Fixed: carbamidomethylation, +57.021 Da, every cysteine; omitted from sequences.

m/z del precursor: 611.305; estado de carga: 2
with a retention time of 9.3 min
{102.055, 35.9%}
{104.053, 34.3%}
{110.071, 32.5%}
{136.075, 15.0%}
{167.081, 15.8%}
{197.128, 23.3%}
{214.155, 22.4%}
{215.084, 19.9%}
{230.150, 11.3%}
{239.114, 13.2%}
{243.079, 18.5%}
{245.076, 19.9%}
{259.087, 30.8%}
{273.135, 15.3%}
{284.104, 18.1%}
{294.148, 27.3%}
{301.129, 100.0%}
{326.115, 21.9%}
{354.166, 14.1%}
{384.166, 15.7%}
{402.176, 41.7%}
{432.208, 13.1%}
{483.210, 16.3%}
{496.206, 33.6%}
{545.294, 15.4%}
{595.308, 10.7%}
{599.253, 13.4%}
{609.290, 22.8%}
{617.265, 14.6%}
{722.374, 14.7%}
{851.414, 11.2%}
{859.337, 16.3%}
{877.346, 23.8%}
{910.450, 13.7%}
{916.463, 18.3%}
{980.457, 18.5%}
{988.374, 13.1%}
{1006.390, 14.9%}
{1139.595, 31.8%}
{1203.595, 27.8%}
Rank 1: QLEELLSDM[Oxidation]K
Estimated probability: 0.99
Modified residues: oxidation on M9 | Monoisotopic mass: 1220.5959 Da | Intensity explained: 37% | Bond coverage: 6 of 9 | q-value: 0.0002 | Measured neutral mass: 1220.595 Da
Annotated peaks: imm(E) 102.055; imm(M) 104.053; a2+ 214.155; y2-CH4SO+ 230.150; y2+ 294.148; b3-NH3+ 354.166; y4-CH4SO+ 432.208; b4-NH3+ 483.210; y4+ 496.206; y5-CH4SO+ 545.294; b5-H2O+ 595.308; y5+ 609.290; y6+ 722.374; y7+ 851.414; b8-H2O+ 910.450; y8-CH4SO+ 916.463; y8+ 980.457

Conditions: Proteins were proteolysed with trypsin. MS used: Orbitrap Fusion Lumos.